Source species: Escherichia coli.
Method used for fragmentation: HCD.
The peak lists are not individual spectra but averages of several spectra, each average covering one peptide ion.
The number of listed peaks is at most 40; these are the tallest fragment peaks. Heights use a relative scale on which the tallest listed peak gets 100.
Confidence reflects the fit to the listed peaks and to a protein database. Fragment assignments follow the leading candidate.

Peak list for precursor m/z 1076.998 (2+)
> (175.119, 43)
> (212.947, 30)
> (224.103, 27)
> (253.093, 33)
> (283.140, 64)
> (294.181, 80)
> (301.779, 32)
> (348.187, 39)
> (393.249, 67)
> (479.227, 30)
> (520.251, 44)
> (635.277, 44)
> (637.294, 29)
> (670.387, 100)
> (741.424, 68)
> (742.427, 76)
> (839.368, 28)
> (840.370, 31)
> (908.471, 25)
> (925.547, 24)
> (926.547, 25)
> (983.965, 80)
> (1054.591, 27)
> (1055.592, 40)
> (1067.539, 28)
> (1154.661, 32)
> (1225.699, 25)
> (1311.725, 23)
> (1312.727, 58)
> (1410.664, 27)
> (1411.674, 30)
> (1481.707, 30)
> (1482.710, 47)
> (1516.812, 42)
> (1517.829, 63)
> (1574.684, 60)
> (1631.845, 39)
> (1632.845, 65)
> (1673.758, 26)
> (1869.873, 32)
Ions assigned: {"y4": 348.187, "y5": 479.227, "y7": 637.294, "y15": 1574.684, "y16": 1673.758, "y18": 1869.873, "y19^2": 983.965, "y12-H2O^2": 635.277}
Match: N[Deamidated]APPVVGTELDYMQSAMGSGK
How sure: fairly confident
Also possible: none
Modifications: deamidation on N1; Elemental formula: C91H145N23O33S2; Theoretical neutral mass: 2151.9817 Da; Explained intensity: 20%; Bond coverage: 7 of 20; Protein's organism: Escherichia coli